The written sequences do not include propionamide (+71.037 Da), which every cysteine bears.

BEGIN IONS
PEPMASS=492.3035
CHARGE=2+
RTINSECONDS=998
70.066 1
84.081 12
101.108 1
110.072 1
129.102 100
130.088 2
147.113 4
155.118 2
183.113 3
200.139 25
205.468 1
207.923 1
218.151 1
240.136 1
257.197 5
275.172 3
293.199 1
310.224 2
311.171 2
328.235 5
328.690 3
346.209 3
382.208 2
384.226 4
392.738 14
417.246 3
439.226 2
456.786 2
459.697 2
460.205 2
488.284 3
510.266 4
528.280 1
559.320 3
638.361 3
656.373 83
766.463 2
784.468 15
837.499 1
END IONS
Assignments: 70.07 is imm. P; 84.08 is imm. K-NH3; 101.11 is imm. K; 129.10 is y1-H2O+; 130.09 is y1-NH3+; 147.11 is y1+; 183.11 is b2-NH3+; 200.14 is b2+; 218.15 is y2+; 240.14 is int. PAA; 257.20 is int. KK; 275.17 is y3+; 310.22 is b3-H2O+; 311.17 is int. PAAA; 328.24 is b3+; 328.69 is y8++; 346.21 is y4+; 382.21 is int. PAAAA; 384.23 is y9-NH3++; 392.74 is y9++; 417.25 is y5+; 456.79 is y10++; 488.28 is y6+; 559.32 is y7+; 656.37 is y8+; 766.46 is b9+; 784.47 is y9+; 837.50 is b10+
Call: AKKPAAAAGAK (very high, 99%)
PTMs: none; Calculated mass: 982.5924 Da; Precursor mass error: +0.1 ppm; Bonds covered: 10 of 10; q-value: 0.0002; Source protein: Histone H1.4 (H1-4, P10412); Protein's organism: Homo sapiens; Precursor neutral mass: 982.592 Da; Order not fixed by the main ion series: none

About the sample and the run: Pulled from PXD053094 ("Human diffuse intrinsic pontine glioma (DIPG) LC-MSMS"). The sample under study is from Homo sapiens. Sample conditions: material: anti-Flag immunoprecipitate from whole-cell lysate; extract: Flag affinity pull-down, SDS-PAGE gel bands. Proteins were subjected to digestion with trypsin. Mass spectrometer Q Exactive HF, fragmentation HCD.